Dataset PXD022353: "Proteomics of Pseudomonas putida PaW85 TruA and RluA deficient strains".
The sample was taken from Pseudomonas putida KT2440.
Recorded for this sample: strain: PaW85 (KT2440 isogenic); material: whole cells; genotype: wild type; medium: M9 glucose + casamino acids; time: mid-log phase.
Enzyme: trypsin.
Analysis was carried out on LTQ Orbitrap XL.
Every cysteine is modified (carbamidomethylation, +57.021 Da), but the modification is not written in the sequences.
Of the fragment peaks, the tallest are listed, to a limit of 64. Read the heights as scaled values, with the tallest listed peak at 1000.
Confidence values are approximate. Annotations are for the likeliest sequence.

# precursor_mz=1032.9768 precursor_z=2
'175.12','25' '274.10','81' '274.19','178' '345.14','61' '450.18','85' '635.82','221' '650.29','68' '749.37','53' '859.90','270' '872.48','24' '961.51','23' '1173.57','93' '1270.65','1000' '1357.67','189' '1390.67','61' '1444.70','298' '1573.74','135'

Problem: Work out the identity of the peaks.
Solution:
  1270.65 y11
  1444.70 y13
  635.82 y11 2+
  1357.67 y12
  1573.74 y14
  1173.57 y10
  450.18 y3
  274.10 b3
  650.29 y5
  345.14 b4
  749.37 y6
  175.12 y1
  961.51 y8

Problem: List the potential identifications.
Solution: ASDAFESSPPDIVVTVCDR
Confidence in the match: 99%

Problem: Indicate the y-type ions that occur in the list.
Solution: y1, y3, y5, y6, y8, y10, y11, y12, y13 and y14.